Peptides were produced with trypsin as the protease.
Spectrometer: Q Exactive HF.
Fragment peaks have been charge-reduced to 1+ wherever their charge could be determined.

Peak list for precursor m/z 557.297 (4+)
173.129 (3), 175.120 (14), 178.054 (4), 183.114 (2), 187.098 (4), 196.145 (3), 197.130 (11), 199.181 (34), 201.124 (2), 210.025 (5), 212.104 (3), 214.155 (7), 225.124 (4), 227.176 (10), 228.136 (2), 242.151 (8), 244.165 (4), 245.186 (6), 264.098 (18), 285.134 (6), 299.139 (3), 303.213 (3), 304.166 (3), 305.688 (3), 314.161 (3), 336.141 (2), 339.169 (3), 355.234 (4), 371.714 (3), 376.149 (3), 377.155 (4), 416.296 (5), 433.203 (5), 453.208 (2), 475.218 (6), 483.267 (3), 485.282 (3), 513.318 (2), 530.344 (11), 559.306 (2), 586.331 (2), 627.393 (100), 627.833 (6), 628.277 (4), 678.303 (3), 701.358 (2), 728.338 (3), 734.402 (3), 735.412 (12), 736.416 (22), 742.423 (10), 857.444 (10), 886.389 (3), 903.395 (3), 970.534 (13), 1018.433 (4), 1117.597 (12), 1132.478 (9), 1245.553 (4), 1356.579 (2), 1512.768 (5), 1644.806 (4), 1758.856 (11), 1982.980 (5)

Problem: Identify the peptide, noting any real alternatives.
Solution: LLQLNDQFHFLDDPNLKR
Confidence: 0.99

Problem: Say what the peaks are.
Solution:
- 175.12: y(1)
- 199.18: a(2)
- 212.10: internal-PN
- 214.16: internal-LQ-CO
- 227.18: b(2)
- 228.14: internal-LN
- 242.15: internal-LQ
- 285.13: internal-FH
- 303.21: y(2)
- 305.69: y(5)-NH3 2+
- 355.23: b(3)
- 371.71: y(6) 2+
- 416.30: y(3)
- 513.32: y(4)-NH3
- 530.34: y(4)
- 559.31: y(9) 2+
- 627.39: y(5)
- 627.83: y(10) 2+
- 701.36: y(11) 2+
- 742.42: y(6)
- 857.44: y(7)
- 970.53: y(8)
- 1117.60: y(9)
- 1512.77: y(12)-NH3
- 1644.81: y(13)
- 1758.86: y(14)
- 1982.98: y(16)-NH3